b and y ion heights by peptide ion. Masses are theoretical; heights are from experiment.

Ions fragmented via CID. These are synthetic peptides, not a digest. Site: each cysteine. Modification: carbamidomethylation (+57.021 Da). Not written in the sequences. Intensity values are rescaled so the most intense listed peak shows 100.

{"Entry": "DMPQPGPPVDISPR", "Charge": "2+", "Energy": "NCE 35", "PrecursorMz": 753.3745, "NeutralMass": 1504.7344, "peak_mz": [630.3408, 1034.4612, 472.1860, 517.7851, 880.4887, 1147.5452, 359.2037, 695.8610, 626.2603, 587.3148, 919.4342, 937.5101], "rel": [100, 55, 10, 6, 6, 5, 4, 4, 3, 2, 2, 2], "annotation": ["y_12^2", "b_10", "b_4", "y_10^2", "y_8", "b_11", "y_3", "y_13^2", "b_6", "y_5", "b_9", "y_9"]}

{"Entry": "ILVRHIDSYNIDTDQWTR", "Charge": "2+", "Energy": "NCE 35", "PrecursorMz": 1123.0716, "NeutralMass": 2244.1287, "peak_mz": [847.5148, 1398.6284, 1439.7642, 806.3792, 1655.8387, 590.3045, 1763.7983, 1324.7372, 1513.6554, 482.3449, 732.4879, 921.4061, 1211.6531, 705.3315, 1097.6102, 882.4028, 892.4523, 960.4534, 1009.9875, 1034.4901, 1036.0157, 1066.5297, 1148.5331, 1311.5964, 1626.7395, 1783.8973, 462.2459, 619.4039, 828.4230, 985.4919], "rel": [100, 97, 62, 48, 44, 38, 7, 5, 5, 4, 4, 4, 4, 3, 3, 2, 2, 2, 2, 2, 2, 2, 2, 2, 2, 2, 1, 1, 1, 1], "annotation": ["b_7", "y_11", "b_12", "y_6", "b_14", "y_4", "y_14", "b_11", "y_12", "b_4", "b_6", "y_7", "b_10", "y_5", "b_9", "y_14^2", "b_15^2", "y_15^2", "y_16^2", "y_8", "b_17^2", "y_17^2", "y_9", "y_10", "y_13", "b_15", "y_3", "b_5", "b_14^2", "b_16^2"]}

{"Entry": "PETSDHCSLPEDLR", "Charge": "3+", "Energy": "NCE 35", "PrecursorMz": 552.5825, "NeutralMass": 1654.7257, "peak_mz": [684.7723, 629.3253, 288.2030, 715.3224, 1027.4149, 457.6691, 315.1663, 514.2111, 414.1530, 779.8438, 829.4414, 227.1026, 495.2397, 742.4094, 667.2682, 530.2093, 563.7691, 403.2299, 532.2725, 989.4720, 175.1190, 334.1377, 627.2588, 914.3309, 328.1503, 415.1823, 664.7986, 371.7083, 562.7375, 621.2826, 827.2988], "rel": [100, 84, 74, 54, 24, 22, 19, 18, 17, 15, 15, 11, 10, 10, 9, 7, 7, 6, 6, 4, 3, 3, 3, 3, 2, 2, 2, 1, 1, 1, 1], "annotation": ["b_12^2", "y_5", "y_2", "y_12^2", "b_9", "b_8^2", "y_5^2", "b_9^2", "b_7^2", "y_13^2", "y_7", "b_2", "y_8^2", "y_6", "b_6", "b_5", "y_9^2", "y_3", "y_4", "y_8", "y_1", "b_6^2", "b_11^2", "b_8", "b_3", "b_4", "y_11^2", "y_6^2", "b_10^2", "y_10^2", "b_7"]}

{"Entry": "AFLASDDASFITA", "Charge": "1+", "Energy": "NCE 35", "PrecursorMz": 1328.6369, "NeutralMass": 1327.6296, "peak_mz": [1138.5415, 1239.5892, 1025.4574, 878.3890, 791.3570, 720.3199, 1110.5314, 605.2930, 926.4102, 997.4473, 1257.5997, 839.3781], "rel": [100, 46, 35, 10, 9, 5, 5, 2, 2, 2, 2, 1], "annotation": ["b_11", "b_12", "b_10", "b_9", "b_8", "b_7", "y_11", "b_6", "y_9", "y_10", "y_12", "y_8"]}

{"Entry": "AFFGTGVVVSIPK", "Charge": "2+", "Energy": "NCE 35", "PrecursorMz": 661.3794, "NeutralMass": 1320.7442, "peak_mz": [642.4185, 552.3266, 543.3501, 798.5084, 956.5775, 244.1656, 444.2816, 965.5091, 1103.6459, 357.2496, 741.4869, 878.4771, 899.5560, 1078.5931, 524.2504, 779.4086, 625.8608, 680.3402, 581.2719, 1175.6459, 366.1812, 399.7578, 219.1128, 423.2027, 478.7924, 321.7129, 371.2471, 450.2816], "rel": [100, 72, 69, 63, 59, 46, 46, 40, 37, 29, 28, 28, 28, 28, 25, 25, 21, 15, 13, 13, 12, 10, 9, 9, 9, 3, 3, 3], "annotation": ["y_6", "y_11^2", "y_5", "y_8", "y_10", "y_2", "y_4", "b_10", "y_11", "y_3", "y_7", "b_9", "y_9", "b_11", "b_5", "b_8", "y_12^2", "b_7", "b_6", "b_12", "b_3", "y_8^2", "b_2", "b_4", "y_10^2", "y_6^2", "y_7^2", "y_9^2"]}

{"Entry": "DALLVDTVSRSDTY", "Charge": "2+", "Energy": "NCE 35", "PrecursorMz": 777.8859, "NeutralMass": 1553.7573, "peak_mz": [687.3490, 1070.5841, 728.3210, 1272.6431, 641.2889, 827.3893, 1043.4640, 1157.6161, 485.1878, 283.1288, 720.3724, 512.3079, 1142.5323, 914.4829, 413.2395, 300.1554, 1373.6907, 398.1558, 627.3348, 628.3119, 684.8539, 636.8251, 1255.6165, 579.3117, 928.4371], "rel": [100, 39, 22, 17, 12, 11, 11, 10, 9, 8, 8, 7, 7, 6, 5, 4, 4, 3, 3, 3, 3, 2, 2, 1, 1], "annotation": ["b_13^2", "b_10", "y_6", "b_12", "y_5", "y_7", "y_9", "b_11", "y_4", "y_2", "y_13^2", "b_5", "y_10", "b_9", "b_4", "b_3", "b_13", "y_3", "b_6", "y_11^2", "y_12^2", "b_12^2", "y_11", "b_11^2", "y_8"]}

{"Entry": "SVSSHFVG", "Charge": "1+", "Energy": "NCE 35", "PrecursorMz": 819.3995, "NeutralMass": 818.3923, "peak_mz": [645.2991, 744.3675, 498.2307, 459.2350, 633.2991, 546.2671, 732.3675], "rel": [100, 93, 18, 8, 7, 6, 3], "annotation": ["b_6", "b_7", "b_5", "y_4", "y_6", "y_5", "y_7"]}

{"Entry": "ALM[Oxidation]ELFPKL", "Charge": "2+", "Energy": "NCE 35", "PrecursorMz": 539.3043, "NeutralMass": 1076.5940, "peak_mz": [473.7570, 357.2496, 504.3181, 721.3589, 461.2065, 746.4447, 574.2905, 617.4021, 503.7857, 332.1638, 260.1969, 946.5067, 373.7260, 818.4117, 447.2437, 185.1284, 252.6627], "rel": [100, 70, 63, 50, 41, 34, 31, 18, 17, 16, 14, 13, 8, 8, 3, 2, 2], "annotation": ["b_8^2", "y_3", "y_4", "b_6", "b_4", "y_6", "b_5", "y_5", "y_8^2", "b_3", "y_2", "b_8", "y_6^2", "b_7", "y_7^2", "b_2", "y_4^2"]}